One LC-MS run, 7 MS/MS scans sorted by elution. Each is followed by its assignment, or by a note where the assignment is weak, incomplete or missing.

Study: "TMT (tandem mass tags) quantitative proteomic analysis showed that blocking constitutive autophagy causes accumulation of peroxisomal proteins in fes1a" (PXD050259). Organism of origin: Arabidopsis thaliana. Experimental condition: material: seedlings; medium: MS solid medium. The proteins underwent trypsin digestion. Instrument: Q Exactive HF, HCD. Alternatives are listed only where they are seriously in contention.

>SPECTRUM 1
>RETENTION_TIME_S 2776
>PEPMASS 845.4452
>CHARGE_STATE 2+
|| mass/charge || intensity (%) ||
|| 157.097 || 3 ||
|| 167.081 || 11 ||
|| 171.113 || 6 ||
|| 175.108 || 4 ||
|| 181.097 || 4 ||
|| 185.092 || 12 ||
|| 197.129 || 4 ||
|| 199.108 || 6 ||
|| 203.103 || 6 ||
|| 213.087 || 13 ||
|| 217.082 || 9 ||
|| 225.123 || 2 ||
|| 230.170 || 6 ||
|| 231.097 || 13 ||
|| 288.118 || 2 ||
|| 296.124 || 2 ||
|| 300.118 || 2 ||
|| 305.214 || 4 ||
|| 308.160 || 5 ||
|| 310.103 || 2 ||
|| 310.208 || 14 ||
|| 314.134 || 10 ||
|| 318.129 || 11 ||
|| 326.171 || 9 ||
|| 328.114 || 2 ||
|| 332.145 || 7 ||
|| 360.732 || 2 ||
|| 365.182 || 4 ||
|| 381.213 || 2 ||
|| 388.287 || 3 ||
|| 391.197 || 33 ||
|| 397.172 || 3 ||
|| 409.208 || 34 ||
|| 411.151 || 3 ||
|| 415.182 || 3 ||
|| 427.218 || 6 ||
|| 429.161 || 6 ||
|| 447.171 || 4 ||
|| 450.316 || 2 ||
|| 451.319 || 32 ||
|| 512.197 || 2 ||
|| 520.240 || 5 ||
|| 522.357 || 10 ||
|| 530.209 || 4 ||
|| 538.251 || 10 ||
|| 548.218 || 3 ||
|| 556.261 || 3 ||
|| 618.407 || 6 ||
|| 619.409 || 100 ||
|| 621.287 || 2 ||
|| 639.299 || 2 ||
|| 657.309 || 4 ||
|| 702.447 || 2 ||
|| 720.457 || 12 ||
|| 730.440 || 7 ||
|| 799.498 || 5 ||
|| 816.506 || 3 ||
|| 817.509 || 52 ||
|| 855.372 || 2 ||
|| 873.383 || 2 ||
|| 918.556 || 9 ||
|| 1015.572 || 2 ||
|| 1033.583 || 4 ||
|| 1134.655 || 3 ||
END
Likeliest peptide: no reliable match

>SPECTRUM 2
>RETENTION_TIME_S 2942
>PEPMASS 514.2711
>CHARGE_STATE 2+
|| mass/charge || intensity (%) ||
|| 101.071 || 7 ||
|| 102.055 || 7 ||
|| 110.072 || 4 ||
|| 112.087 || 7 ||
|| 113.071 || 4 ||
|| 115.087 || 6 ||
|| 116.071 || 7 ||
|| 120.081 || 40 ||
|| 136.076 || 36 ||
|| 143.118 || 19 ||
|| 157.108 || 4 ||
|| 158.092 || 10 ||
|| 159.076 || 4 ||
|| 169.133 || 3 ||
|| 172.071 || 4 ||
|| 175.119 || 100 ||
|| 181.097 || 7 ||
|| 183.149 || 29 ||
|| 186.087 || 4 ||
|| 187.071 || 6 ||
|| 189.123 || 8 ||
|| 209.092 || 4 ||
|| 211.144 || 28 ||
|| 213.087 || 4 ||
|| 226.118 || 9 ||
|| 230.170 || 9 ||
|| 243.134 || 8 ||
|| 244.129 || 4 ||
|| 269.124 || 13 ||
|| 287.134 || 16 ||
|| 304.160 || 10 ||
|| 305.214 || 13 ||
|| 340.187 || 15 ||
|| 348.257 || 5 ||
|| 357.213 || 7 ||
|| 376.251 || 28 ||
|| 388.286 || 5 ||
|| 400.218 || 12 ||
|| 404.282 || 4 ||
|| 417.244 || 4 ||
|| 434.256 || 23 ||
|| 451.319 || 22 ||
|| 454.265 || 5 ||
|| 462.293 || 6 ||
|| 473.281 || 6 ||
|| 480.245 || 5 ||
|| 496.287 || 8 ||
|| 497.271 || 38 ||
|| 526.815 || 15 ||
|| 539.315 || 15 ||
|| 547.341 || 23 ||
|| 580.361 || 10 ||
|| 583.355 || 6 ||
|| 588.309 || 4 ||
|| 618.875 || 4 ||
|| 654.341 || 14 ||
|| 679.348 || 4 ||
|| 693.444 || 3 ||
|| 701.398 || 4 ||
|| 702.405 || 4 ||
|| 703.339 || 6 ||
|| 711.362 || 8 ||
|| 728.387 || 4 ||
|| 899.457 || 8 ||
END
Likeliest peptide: (tmtpro)-AYDGQGI
Assignment confidence: leaning
Alternatives: none close
Explained peaks:
Q immonium 101.071
Y immonium 136.076
y2+ 189.123
cleaved tag 305.214
a1+ 348.257
b1+ 376.251
b2+ 539.315
b3+ 654.341
b4+ 711.362
Likely co-fragmented peptide: (tmtpro)-ELPPVDDQVAR (3+), giving y1+ 175.119, y4+ 473.281, b2+ 547.341, y5+ 588.309, y6+ 703.339, y8+ 899.457

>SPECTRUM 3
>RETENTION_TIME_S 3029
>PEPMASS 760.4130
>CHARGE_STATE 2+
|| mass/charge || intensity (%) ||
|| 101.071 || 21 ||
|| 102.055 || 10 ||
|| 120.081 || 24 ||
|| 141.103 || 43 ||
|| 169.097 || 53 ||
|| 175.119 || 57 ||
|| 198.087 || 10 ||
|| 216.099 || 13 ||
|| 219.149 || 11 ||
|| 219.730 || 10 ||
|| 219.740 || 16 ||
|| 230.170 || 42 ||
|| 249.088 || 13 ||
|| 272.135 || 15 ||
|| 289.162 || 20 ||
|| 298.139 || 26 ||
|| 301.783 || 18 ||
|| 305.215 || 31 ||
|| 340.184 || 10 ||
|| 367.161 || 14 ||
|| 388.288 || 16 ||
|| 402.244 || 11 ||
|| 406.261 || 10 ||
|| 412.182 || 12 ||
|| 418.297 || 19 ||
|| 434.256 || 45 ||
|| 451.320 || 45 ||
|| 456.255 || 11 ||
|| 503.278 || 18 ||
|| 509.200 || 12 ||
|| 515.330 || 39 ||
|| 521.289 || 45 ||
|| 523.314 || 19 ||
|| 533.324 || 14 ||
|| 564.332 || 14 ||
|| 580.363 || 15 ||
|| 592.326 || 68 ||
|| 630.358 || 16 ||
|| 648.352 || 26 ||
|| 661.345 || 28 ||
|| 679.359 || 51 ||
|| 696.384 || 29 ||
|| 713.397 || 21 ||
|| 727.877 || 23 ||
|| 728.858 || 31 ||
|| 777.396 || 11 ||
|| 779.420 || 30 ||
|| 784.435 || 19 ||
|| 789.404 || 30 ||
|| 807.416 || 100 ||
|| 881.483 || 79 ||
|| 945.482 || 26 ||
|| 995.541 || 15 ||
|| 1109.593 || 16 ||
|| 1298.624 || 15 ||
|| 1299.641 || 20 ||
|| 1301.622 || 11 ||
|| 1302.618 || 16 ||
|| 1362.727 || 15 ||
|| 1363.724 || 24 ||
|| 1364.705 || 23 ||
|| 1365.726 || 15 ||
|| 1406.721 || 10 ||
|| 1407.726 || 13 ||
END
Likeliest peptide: (tmtpro)-LDDYEEK(tmtpro)
Assignment confidence: tentative
Alternatives: none close
Explained peaks:
E immonium 102.055
cleaved tag 305.215
b1+ 418.297
y1+ 451.320
b2+ 533.324
y2+ 580.363
b3+ 648.352

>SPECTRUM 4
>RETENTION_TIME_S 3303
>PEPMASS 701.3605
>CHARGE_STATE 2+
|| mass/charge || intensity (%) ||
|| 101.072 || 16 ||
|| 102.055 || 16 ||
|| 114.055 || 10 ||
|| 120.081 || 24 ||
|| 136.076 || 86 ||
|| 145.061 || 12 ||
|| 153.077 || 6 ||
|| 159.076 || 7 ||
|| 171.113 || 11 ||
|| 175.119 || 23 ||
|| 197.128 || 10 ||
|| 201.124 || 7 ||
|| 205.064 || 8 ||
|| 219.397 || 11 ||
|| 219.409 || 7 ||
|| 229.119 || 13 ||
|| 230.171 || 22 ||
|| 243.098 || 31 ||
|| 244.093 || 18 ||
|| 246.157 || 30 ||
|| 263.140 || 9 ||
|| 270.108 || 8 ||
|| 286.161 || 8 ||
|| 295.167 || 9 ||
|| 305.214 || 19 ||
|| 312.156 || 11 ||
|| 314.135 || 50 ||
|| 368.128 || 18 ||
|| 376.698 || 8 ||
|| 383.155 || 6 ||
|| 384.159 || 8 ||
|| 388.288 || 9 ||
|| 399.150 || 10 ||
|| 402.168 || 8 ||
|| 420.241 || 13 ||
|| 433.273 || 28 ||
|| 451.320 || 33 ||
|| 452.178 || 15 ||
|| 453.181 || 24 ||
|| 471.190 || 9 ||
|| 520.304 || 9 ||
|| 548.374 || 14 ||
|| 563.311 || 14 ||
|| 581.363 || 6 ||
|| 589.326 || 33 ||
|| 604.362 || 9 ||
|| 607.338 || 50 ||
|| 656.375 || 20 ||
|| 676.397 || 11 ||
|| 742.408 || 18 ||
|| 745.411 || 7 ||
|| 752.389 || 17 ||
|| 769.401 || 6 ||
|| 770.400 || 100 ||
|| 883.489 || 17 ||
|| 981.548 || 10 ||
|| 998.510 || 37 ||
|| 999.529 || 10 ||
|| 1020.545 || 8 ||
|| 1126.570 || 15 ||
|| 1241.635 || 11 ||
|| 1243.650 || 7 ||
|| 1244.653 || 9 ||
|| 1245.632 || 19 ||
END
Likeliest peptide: (tmtpro)-QSSYIDQIGS
Assignment confidence: leaning
Alternatives: none close
Explained peaks:
Q immonium 101.072
Y immonium 136.076
y2-H2O+ 145.061
cleaved tag 305.214
b1+ 433.273
b2+ 520.304
b3-H2O+ 589.326
b3+ 607.338
a4+ 742.408
b4-H2O+ 752.389
b4+ 770.400
b5+ 883.489
b6+ 998.510
b7+ 1126.570

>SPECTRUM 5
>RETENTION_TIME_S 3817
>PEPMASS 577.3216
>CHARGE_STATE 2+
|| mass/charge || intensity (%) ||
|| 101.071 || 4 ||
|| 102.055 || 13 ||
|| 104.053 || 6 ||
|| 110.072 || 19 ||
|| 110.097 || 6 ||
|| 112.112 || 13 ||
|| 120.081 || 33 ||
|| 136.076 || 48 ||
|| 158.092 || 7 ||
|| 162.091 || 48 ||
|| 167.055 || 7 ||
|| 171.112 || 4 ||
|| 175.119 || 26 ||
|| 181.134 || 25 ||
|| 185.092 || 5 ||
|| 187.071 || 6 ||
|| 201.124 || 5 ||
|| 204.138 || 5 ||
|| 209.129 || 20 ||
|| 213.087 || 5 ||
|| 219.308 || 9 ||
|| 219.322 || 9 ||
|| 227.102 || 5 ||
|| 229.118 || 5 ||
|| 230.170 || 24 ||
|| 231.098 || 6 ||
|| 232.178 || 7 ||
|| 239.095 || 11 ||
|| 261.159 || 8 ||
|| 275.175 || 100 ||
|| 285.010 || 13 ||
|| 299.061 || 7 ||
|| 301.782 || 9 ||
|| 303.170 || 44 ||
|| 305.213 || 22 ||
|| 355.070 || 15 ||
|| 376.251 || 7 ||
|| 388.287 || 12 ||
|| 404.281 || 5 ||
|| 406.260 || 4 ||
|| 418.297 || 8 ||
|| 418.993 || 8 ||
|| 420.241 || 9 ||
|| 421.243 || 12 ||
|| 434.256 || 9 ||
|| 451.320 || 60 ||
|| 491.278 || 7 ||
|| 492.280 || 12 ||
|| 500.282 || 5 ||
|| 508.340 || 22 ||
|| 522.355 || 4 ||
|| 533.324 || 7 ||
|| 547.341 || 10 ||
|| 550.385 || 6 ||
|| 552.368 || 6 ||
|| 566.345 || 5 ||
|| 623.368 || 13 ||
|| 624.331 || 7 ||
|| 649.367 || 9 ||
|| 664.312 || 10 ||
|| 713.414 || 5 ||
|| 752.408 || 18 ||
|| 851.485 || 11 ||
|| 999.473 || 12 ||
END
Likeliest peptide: unassigned

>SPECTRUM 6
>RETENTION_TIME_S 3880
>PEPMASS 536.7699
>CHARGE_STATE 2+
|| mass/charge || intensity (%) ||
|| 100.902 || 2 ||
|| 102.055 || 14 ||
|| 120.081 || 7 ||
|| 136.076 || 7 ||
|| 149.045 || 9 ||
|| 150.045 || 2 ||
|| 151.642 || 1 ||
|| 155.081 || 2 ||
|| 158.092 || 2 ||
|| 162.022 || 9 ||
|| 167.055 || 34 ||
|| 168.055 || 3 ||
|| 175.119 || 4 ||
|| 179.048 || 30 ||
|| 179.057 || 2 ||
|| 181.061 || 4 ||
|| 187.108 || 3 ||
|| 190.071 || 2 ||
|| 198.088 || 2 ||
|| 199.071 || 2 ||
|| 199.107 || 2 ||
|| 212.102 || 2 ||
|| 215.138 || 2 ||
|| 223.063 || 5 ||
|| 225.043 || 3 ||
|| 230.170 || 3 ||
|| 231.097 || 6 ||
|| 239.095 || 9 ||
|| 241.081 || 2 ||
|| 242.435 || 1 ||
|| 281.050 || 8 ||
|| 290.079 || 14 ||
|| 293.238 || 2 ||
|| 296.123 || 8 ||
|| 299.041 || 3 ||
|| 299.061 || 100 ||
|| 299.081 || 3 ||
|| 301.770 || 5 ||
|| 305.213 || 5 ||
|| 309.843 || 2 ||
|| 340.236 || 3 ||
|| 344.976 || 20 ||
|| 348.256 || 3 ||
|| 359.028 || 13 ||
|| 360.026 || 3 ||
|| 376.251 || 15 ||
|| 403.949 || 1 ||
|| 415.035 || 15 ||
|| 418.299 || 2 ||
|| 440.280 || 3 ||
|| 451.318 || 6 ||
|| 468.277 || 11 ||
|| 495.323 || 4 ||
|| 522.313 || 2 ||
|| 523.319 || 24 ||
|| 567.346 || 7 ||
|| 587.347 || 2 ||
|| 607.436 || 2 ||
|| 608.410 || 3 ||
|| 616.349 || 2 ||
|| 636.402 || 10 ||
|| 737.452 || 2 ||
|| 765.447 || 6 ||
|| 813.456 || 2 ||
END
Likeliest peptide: no confident match

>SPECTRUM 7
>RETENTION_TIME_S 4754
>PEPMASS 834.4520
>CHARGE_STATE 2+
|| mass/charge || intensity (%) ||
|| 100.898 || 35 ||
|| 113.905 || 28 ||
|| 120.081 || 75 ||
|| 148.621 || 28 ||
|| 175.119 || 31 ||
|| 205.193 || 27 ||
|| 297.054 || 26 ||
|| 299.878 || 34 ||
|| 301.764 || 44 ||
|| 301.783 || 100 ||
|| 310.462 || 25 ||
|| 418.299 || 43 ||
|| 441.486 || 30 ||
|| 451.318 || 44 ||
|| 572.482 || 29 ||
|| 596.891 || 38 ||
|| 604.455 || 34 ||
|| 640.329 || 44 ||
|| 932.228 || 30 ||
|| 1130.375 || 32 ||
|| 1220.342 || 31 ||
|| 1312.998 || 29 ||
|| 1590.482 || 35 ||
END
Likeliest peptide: no peptide assigned